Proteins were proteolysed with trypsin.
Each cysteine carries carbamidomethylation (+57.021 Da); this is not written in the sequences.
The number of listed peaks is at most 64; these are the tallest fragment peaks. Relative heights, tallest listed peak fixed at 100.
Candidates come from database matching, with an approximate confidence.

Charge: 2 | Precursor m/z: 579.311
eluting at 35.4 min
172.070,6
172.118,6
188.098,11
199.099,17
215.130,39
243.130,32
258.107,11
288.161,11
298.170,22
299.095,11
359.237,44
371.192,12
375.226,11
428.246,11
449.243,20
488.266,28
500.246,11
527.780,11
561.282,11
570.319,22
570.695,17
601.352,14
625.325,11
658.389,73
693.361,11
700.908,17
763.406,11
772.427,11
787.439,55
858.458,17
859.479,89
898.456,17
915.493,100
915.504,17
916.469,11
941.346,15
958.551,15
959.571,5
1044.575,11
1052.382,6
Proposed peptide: LEQEGLEALR (almost certain, 99%)
Modifications: none; Chemical formula: C49H84N14O18; Calculated monoisotopic mass: 1156.6088 Da; Backbone bonds with an ion: 6 of 9; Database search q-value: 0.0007; Neutral mass: 1156.607 Da; Order not fixed by the main ion series: L1-E2, A8-R10
Fragment ions: 359.237 [y3] | 488.266 [y4] | 601.352 [y5] | 658.389 [y6] | 787.439 [y7] | 915.493 [y8] | 243.130 [b2] | 371.192 [b3] | 500.246 [b4] | 898.456 [y8-17] | 449.243 [y8-18^2] | 570.319 [precursor-18^2] | 258.107 [internal EQ]